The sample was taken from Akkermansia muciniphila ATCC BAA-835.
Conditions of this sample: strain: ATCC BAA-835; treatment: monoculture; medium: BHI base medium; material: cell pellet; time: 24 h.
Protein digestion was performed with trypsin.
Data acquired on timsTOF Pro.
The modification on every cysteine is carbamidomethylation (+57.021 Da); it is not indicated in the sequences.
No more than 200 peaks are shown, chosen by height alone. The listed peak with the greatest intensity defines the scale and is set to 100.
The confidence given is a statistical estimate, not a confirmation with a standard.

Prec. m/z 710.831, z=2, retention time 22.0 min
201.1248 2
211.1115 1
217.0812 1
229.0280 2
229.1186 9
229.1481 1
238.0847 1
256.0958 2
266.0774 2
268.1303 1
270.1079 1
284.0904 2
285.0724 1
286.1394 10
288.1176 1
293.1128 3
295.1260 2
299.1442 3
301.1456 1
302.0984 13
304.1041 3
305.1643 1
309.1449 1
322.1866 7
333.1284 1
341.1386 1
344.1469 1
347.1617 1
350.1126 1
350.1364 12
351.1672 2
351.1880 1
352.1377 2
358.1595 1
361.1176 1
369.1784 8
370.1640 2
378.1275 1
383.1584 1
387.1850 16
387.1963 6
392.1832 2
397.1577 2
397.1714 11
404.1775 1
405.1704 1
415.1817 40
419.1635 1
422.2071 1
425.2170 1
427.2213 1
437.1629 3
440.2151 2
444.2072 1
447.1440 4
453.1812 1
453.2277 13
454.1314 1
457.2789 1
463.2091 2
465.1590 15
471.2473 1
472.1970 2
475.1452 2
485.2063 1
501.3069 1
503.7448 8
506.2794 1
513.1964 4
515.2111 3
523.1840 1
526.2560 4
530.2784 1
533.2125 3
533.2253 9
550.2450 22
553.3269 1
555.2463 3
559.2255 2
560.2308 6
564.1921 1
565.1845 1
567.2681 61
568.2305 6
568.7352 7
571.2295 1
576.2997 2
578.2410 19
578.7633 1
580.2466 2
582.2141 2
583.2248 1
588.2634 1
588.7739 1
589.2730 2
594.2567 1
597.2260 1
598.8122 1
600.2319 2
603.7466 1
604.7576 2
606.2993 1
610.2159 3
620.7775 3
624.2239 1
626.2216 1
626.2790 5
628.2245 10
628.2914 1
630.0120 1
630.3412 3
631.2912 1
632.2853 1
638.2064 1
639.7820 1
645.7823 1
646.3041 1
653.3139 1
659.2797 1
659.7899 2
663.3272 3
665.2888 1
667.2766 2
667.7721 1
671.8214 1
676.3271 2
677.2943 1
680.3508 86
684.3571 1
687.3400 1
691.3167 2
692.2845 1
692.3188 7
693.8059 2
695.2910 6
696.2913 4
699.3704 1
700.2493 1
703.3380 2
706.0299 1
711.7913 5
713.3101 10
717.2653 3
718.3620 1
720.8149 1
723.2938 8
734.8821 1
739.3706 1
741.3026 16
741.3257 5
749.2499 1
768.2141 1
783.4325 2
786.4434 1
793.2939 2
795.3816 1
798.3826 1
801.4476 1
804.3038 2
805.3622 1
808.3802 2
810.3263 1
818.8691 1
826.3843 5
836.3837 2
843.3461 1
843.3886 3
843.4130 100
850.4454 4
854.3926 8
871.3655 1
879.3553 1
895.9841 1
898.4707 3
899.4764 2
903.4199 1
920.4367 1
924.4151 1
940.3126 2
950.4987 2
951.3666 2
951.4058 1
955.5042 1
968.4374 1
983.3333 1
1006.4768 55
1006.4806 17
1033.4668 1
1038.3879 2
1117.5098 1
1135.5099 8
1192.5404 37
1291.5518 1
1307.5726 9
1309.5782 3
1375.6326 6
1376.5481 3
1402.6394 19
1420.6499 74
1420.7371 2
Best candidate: LDGEYYLNMFR (99%)
Modifications: none | Species: Akkermansia muciniphila | Precursor neutral mass: 1419.647 Da | Order not fixed by the main ion series: F10-R11
Fragment assignments:
| m/z | ion |
|---|---|
| 843.4130 | y6 |
| 680.3508 | y5 |
| 1420.6499 | parent |
| 567.2681 | y4 |
| 415.1817 | b4 |
| 1192.5404 | y9 |
| 550.2450 | y4-NH3 |
| 578.2410 | b5 |
| 1006.4806 | y7 |
| 387.1850 | a4 |
| 741.3026 | b6 |
| 465.1590 | DGEY internal |
| 302.0984 | DGE internal |
| 453.2277 | y3 |
| 350.1364 | GEY internal |
| 397.1714 | b4-H2O |
| 286.1394 | b3 |
| 713.3101 | a6 |
| 1307.5726 | y10 |
| 229.1186 | b2 |
| 503.7448 | y7²⁺ |
| 723.2938 | b6-H2O |
| 1135.5099 | y8 |
| 854.3926 | b7 |
| 322.1866 | y2 |
| 560.2308 | b5-H2O |
| 826.3843 | y6-NH3 |
| 513.1964 | GEYY internal |
| 663.3272 | y5-NH3 |
| 293.1128 | EY internal |
| 201.1248 | a2 |
| 836.3837 | b7-H2O |
| 440.2151 | YYL internal |
| 211.1115 | b2-H2O |
| 588.2634 | y9-NH3²⁺ |
| 968.4374 | b8 |
| 1117.5098 | y8-H2O |
| 645.7823 | y10-NH3²⁺ |
| 422.2071 | y6²⁺ |
| 305.1643 | y2-NH3 |
| 951.4058 | b8-NH3 |
| 268.1303 | b3-H2O |